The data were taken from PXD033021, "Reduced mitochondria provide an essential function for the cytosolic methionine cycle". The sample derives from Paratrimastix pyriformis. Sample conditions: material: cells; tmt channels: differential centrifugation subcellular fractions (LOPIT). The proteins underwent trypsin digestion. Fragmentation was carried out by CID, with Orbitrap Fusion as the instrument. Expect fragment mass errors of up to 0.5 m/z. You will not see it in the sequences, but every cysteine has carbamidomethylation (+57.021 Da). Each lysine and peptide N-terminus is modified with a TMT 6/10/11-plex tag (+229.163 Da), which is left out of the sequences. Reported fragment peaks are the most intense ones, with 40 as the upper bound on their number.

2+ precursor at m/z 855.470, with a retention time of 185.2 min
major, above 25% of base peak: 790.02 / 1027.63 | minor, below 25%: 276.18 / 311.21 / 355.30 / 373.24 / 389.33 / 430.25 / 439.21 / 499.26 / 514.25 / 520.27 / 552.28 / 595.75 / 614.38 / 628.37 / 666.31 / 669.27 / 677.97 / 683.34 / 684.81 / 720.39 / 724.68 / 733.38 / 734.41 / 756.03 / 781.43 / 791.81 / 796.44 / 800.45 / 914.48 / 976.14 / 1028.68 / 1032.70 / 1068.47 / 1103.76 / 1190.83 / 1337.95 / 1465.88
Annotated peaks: 373.24 y3 +QLL, 520.27 y4 +F, 683.34 y5 +Y, 800.45 b6, 914.48 b7 +N, 1027.63 b8 +I, 1190.83 b9 +Y, 1337.95 b10 +F, 1465.88 b11 +Q, 1028.68 b8 iso1
Shortlist:
#1 GLVDDANIYFQLL, probability 0.99
Modified residues: only the fixed ones
Share of listed intensity explained: 27%
Cleavages seen: 6 of 12
Protein: Pyruvate:ferredoxin oxidoreductase (PAPYR_12211, A0ABQ8U3W5)
Protein's organism: Paratrimastix pyriformis
Precursor neutral mass: 1708.925 Da
Specificity: one end was not made by the enzyme
Order not fixed by the main ion series: G1-A6